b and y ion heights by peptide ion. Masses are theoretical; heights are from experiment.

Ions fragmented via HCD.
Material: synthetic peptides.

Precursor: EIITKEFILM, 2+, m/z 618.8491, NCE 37
150.058 100 y(1)
243.134 49 b(2)
263.142 67 y(2)
356.218 10 b(3)
457.266 10 b(4)
585.361 13 b(5)
714.403 38 b(6)
780.432 8 y(6)
861.472 31 b(7)
881.480 10 y(7)
974.556 10 b(8)
994.564 5 y(8)

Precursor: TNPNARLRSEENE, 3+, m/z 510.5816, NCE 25
148.060 3 y(1)
216.098 19 b(2)
262.103 1 y(2)
516.757 1 y(8)++
552.276 1 y(9)++
570.299 1 b(10)++
609.297 1 y(10)++
634.821 4 b(11)++
657.823 100 y(11)++
691.842 7 b(12)++
714.845 4 y(12)++

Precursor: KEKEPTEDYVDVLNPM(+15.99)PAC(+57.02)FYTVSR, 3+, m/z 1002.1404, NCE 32
175.119 15 y(1)
258.145 6 b(2)
262.151 8 y(2)
361.219 5 y(3)
386.240 5 b(3)
462.267 8 y(4)
479.230 6 b(8)++
515.282 12 b(4)
550.763 22 y(9)++
560.761 7 b(9)++
610.296 8 b(10)++
624.281 7 y(10)++
625.330 8 y(5)
667.809 43 b(11)++
672.807 39 y(11)++
717.343 10 b(12)++
729.829 2 y(12)++
772.399 10 y(6)
773.885 5 b(13)++
830.907 5 b(14)++
842.425 14 b(7)
932.429 16 y(7)
957.452 9 b(8)
1003.467 18 y(8)
1100.519 100 y(9)
1120.516 4 b(9)
1219.584 4 b(10)
1247.555 2 y(10)
1334.611 7 b(11)
1344.608 14 y(11)
1433.679 3 b(12)
1458.650 2 y(12)